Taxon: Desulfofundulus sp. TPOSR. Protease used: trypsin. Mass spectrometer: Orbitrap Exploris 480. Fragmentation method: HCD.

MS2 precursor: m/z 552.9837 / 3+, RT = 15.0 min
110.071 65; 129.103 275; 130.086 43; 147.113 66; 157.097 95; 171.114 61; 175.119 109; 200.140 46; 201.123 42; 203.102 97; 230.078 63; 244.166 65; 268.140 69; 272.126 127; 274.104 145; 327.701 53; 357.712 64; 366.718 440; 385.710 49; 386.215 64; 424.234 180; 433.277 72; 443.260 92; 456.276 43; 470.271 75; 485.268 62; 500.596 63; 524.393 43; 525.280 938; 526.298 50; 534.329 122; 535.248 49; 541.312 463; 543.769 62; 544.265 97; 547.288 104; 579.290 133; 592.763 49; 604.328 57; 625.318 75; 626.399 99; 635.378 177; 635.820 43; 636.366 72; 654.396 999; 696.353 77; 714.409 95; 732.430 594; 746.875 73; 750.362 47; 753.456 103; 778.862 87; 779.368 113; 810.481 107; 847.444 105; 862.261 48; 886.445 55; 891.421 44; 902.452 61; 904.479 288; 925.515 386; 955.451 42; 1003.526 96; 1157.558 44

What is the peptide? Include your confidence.
DRVVAIVGDPTTGKTK
Match probability: 0.99

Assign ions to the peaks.
  129.103 y1-H2O
  130.086 y1-NH3
  147.113 y1
  157.097 VG internal
  171.114 VA internal
  203.102 TT internal
  272.126 VGD internal
  327.701 b6++
  357.712 y7-H2O++
  366.718 y7++
  424.234 y8++
  433.277 y4
  470.271 b4
  534.329 y5
  541.312 b5
  604.328 b12-NH3++
  626.399 a6
  635.378 y6
  654.396 b6
  714.409 y7-H2O
  732.430 y7
  753.456 b7
  810.481 b8
  847.444 y8
  904.479 y9
  925.515 b9
  1003.526 y10

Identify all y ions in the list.
y1, y4, y5, y6, y7, y8, y9 and y10.

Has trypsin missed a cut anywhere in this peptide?
2: after R2 and K14.

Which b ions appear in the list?
b4, b5, b6, b7, b8 and b9.